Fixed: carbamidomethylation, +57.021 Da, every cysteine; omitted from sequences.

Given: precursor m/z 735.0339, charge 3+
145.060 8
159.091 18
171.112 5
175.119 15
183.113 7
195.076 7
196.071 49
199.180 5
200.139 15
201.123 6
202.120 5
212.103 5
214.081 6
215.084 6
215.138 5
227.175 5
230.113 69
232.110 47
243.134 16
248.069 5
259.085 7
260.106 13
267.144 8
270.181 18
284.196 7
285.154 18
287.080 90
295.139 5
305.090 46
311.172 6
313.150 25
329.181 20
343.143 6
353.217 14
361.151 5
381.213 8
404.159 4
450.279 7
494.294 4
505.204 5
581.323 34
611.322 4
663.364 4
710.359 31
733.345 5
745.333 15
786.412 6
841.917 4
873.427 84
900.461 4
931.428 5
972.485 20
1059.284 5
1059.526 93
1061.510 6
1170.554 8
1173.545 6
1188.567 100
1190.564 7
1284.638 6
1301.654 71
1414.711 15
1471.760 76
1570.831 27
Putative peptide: GSCVTQVGLLESVYEMFRK (almost certain)
Mods: only the fixed ones | Precursor mass error: -0.7 ppm | Matched intensity: 78% | Protein match: DNA-dependent protein kinase catalytic subunit (PRKDC, P78527) | Residues: 1789-1807 | Precursor neutral mass: 2202.080 Da | Order taken from the database: G1-S2, G8-L9, F17-K19
Peak labels:
145.060 8 b2
159.091 18 unknown
171.112 5 internal GL
175.119 15 unknown
183.113 7 internal VT-H2O
195.076 7 unknown
196.071 49 unknown
199.180 5 internal LL-CO
200.139 15 unknown
201.123 6 internal VT
202.120 5 internal TQ-CO
212.103 5 internal TQ-H2O
214.081 6 unknown
215.084 6 unknown
215.138 5 internal LE-CO
227.175 5 internal LL
230.113 69 internal TQ
232.110 47 internal CV-CO
243.134 16 internal LE
248.069 5 internal SC
259.085 7 unknown
260.106 13 internal CV
267.144 8 unknown
270.181 18 internal VGL
284.196 7 internal GLL
285.154 18 internal QVG
287.080 90 b3-H2O
295.139 5 unknown
305.090 46 b3
311.172 6 internal VTQ-H2O
313.150 25 unknown
329.181 20 internal VTQ
343.143 6 internal CVT-H2O
353.217 14 unknown
361.151 5 internal CVT
381.213 8 unknown
404.159 4 b4
450.279 7 y3
494.294 4 unknown
505.204 5 b5
581.323 34 y4
611.322 4 unknown
663.364 4 unknown
710.359 31 y5
733.345 5 unknown
745.333 15 unknown
786.412 6 unknown
841.917 4 unknown
873.427 84 y6
900.461 4 y15++
931.428 5 unknown
972.485 20 y7
1059.284 5 unknown
1059.526 93 y8
1061.510 6 unknown
1170.554 8 y9-H2O
1173.545 6 unknown
1188.567 100 y9
1190.564 7 unknown
1284.638 6 y10-NH3
1301.654 71 y10
1414.711 15 unknown
1471.760 76 y12
1570.831 27 y13

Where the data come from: The specimen is from Homo sapiens. Digest: trypsin. The spectra were recorded on Q Exactive HF.